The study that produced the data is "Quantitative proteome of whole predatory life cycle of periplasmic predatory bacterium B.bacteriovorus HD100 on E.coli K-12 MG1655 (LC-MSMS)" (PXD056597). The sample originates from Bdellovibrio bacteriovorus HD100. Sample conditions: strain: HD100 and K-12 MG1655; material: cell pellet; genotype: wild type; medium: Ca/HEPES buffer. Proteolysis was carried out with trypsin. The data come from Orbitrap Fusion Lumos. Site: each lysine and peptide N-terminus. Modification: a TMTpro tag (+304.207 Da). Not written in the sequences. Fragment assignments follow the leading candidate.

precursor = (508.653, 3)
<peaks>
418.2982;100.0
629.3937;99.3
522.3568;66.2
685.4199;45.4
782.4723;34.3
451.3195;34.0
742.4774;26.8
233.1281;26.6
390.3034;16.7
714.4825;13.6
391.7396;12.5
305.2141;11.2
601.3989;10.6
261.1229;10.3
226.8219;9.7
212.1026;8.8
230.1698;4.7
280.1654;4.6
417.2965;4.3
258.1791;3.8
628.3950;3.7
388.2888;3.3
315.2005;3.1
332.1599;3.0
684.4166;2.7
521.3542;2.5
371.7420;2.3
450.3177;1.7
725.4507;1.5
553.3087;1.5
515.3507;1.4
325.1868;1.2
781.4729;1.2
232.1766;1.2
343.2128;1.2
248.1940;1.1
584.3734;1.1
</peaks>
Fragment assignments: 451.3195 y1; 522.3568 y2; 685.4199 y3; 343.2128 y3 2+; 782.4723 y4; 391.7396 y4 2+; 418.2982 b1; 515.3507 b2; 629.3937 b3; 742.4774 b4; 725.4507 b4-NH3; 390.3034 a1; 601.3989 a3; 714.4825 a4; 212.1026 int PN; 233.1281 int PY-CO; 261.1229 int PY; 325.1868 int PNL; 332.1599 int PYA; 305.2141 whole tag
Peptide call: LPNLPYAK
Assignment confidence: 99%
Mods: only the fixed ones
Elemental formula: C60[13C]14H120N12[15N]4O17
Calculated mass: 1522.9368 Da
Share of listed intensity explained: 91%
Species: Bdellovibrio bacteriovorus
Precursor neutral mass: 1522.937 Da